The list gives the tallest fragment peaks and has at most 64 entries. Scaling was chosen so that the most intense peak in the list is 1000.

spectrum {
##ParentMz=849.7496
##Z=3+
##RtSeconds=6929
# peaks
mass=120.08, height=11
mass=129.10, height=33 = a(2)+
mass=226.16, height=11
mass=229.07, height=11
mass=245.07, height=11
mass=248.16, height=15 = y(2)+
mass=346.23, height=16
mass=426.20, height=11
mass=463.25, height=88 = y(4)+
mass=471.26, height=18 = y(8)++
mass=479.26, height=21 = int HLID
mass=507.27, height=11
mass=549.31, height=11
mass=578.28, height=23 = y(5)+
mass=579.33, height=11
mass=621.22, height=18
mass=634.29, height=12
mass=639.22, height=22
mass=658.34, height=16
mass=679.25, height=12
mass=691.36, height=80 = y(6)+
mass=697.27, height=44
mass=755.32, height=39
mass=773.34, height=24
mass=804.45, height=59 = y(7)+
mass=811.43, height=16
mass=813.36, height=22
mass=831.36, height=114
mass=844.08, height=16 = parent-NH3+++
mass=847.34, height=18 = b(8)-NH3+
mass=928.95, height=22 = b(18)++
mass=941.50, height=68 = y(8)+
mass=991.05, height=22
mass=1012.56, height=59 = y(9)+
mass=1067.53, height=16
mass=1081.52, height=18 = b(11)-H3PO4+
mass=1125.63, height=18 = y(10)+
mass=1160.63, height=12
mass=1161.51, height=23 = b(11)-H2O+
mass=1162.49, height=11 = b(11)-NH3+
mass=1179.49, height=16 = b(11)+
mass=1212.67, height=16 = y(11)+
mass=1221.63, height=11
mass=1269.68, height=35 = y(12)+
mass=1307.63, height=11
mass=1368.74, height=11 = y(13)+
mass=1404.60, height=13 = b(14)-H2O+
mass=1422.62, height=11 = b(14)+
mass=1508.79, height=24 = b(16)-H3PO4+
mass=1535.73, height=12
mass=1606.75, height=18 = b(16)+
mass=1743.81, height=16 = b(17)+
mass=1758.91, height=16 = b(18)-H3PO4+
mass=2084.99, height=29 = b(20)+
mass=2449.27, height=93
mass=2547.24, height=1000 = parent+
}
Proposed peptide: GVDES[Phospho]PKADLSVGSLAHLIDSQTK
P(correct): 75%
Other contenders: GVDESPKADLS[Phospho]VGSLAHLIDSQTK (15%)
Positional isomers that this scan does not fully resolve.
Measured neutral mass: 2546.227 Da

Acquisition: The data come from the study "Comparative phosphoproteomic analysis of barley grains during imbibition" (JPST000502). Embryos from imbibed half-grains were extracted in 8 M urea, digested with Lys-C and trypsin, and SDB-XC desalted. Phosphopeptides were enriched by HAMMOC titania tips and analysed by LC-MS/MS on a TripleTOF 5600. Sample conditions: organism: Hordeum vulgare; strain: Golden Promise; material: embryo; extract: phosphopeptide enrichment (HAMMOC, titania). Proteins were proteolysed with trypsin. The instrument used was TripleTOF 5600.